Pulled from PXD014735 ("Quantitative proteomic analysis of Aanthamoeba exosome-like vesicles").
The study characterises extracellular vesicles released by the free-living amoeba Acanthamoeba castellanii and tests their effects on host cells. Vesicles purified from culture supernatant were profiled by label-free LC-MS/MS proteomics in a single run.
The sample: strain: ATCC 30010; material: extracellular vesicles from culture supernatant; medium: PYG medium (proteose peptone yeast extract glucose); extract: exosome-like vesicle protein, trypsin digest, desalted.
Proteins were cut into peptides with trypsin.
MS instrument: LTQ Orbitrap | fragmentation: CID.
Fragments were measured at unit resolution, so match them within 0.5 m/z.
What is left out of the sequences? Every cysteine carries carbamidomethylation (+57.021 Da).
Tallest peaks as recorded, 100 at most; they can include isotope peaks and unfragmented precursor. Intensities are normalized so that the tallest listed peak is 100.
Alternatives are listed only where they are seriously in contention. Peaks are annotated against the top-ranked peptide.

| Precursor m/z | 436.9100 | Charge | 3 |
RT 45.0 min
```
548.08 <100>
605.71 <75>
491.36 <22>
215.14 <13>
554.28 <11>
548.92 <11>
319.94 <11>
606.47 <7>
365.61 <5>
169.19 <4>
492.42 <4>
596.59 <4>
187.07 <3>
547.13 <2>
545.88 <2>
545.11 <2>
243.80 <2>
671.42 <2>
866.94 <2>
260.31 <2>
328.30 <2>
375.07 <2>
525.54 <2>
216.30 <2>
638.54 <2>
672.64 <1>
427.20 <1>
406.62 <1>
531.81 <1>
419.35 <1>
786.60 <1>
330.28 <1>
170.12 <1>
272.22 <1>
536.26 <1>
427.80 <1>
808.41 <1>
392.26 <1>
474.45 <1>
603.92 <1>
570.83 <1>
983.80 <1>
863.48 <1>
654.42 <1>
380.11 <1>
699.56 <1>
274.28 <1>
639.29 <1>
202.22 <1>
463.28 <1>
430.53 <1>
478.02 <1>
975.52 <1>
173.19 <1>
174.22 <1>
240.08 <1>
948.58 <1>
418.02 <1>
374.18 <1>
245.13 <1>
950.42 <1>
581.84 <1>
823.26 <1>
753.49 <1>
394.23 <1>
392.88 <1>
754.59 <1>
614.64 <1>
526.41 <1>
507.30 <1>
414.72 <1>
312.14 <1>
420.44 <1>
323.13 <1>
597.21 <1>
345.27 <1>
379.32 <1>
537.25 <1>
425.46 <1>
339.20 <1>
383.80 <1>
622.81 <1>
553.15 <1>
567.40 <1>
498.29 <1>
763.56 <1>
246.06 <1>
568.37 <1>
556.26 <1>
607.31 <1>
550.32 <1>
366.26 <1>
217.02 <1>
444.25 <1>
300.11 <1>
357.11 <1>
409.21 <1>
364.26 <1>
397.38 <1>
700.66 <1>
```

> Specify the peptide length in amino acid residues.
It has 11 residues.

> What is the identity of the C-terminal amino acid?
Lysine, i.e. K.

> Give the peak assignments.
[(548.08, "y9++"), (605.71, "y10++"), (491.36, "y8++"), (215.14, "b2"), (319.94, "y5++"), (365.61, "y9+++"), (596.59, "y10-H2O++"), (187.07, "a2"), (671.42, "b6"), (260.31, "y2"), (328.30, "b3")]

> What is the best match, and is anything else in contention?
VDIDIDIQHLK [99%]

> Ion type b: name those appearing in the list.
b2, b3 and b6.

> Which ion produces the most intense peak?
Ion: y9++. m/z: 548.08. Corresponds to the last 9 residues (IDIDIQHLK), charge 2+.

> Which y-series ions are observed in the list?
y2, y5, y8, y9 and y10.